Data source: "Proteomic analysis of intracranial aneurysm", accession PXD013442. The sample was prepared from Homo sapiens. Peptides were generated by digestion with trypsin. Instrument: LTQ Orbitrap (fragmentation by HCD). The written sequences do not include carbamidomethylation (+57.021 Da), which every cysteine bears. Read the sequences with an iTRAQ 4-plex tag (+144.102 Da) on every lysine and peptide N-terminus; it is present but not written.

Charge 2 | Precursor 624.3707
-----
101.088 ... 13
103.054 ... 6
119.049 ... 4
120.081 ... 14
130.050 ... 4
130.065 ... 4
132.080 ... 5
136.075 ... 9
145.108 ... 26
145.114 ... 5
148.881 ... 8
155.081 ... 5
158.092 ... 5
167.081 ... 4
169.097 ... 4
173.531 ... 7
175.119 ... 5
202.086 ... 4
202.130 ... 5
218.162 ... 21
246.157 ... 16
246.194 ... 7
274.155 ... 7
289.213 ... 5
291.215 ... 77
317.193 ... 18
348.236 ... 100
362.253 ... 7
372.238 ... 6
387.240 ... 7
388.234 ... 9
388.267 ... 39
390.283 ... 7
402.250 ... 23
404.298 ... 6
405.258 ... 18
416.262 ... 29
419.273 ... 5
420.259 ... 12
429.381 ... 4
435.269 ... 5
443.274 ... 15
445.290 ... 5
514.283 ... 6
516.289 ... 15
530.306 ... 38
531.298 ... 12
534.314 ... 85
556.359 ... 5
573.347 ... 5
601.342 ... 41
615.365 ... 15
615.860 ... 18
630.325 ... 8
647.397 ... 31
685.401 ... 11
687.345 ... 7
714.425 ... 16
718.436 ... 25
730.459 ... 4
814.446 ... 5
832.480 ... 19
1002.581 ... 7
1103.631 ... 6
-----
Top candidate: TAVNALWGK
Confidence: 99%
Modifications: only the fixed ones
Precursor mass error: -0.7 ppm
Explained intensity: 65%
Cleavages seen: 8 of 8
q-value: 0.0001
Order taken from the database: none
What each peak is:
- 145.11: intact tag
- 218.16: a1
- 246.16: b1
- 291.22: y1
- 317.19: b2
- 348.24: y2
- 388.27: a3
- 416.26: b3
- 530.31: b4
- 534.31: y3
- 573.35: a5
- 601.34: b5
- 615.37: precursor-H2O++
- 615.86: precursor-NH3++
- 647.40: y4
- 714.43: b6
- 718.44: y5
- 832.48: y6
- 1002.58: y8